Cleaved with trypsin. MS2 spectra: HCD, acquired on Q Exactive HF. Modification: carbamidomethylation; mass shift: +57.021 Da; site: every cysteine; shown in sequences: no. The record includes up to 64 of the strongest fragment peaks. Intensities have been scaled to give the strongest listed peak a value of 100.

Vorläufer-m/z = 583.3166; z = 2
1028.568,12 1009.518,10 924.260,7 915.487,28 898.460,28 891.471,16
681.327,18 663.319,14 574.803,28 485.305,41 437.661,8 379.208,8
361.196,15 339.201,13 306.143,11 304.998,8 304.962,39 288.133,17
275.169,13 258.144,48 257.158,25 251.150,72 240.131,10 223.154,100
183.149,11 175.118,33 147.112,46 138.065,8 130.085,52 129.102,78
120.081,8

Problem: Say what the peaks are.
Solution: 129.102 -> y1-H2O, 130.085 -> y1-NH3, 147.112 -> y1, 223.154 -> a2, 251.150 -> b2, 257.158 -> y2-H2O, 258.144 -> y2-NH3, 275.169 -> y2, 339.201 -> internal PLQ, 361.196 -> b3-H2O, 379.208 -> b3, 485.305 -> y4, 574.803 -> parent-NH3++, 663.319 -> b6-H2O, 681.327 -> b6, 891.471 -> b8, 898.460 -> y8-NH3, 915.487 -> y8, 1028.568 -> y9

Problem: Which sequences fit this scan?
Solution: HLQNTSPLQK (confident)

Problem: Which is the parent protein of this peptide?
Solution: Protein TASOR 2 (Tasor2, Q5DTT3), residues 693 to 702.

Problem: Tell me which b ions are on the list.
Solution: b2, b3, b6 and b8.

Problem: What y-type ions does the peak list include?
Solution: y1, y2, y4, y8 and y9.

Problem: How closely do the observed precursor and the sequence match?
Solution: From the calculated m/z, 583.3198, an error of -5.5 ppm follows.